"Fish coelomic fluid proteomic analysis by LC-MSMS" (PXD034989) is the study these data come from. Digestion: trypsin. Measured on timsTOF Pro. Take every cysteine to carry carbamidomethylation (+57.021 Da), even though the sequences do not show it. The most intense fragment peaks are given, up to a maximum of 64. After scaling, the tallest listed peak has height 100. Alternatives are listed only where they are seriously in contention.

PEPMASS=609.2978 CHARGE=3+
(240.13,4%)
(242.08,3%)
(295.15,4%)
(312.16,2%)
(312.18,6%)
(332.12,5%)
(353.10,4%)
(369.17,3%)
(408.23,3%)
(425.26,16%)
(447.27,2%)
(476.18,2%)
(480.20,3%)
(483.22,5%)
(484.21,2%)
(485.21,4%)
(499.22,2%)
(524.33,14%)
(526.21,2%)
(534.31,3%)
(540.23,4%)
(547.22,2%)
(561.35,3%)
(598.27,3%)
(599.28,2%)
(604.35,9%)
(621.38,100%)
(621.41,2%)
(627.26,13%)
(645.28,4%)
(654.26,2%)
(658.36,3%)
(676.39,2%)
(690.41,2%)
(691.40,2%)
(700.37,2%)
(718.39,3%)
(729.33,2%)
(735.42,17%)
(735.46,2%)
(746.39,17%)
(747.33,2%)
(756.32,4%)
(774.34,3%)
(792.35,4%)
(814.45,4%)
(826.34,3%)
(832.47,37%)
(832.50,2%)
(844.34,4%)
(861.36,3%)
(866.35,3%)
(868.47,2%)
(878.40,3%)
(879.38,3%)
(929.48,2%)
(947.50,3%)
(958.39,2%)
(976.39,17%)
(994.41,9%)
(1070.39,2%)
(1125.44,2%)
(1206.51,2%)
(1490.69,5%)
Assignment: QKEDGSFSDPNPVIHR (0.99)
PTMs: none
Calculated mass: 1824.8755 Da
Share of listed intensity explained: 68%
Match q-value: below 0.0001
Order taken from the database: Q1-S6, H15-R16
Peak labels: 621.38 = y5, 832.47 = y7, 735.42 = y6, 976.39 = b9-H2O, 425.26 = y3, 524.33 = y4, 604.35 = y5-NH3, 994.41 = b9, 312.18 = y2, 483.22 = b4-H2O, 295.15 = y2-NH3, 540.23 = b5-H2O, 792.35 = b7, 240.13 = b2-NH3, 645.28 = b6, 408.23 = y3-NH3, 774.34 = b7-H2O, 879.38 = b8, 947.50 = y8, 369.17 = b3-NH3, 658.36 = PNPVIH internal, 718.39 = y6-NH3, 484.21 = b4-NH3, 447.27 = PVIH internal, 929.48 = y8-H2O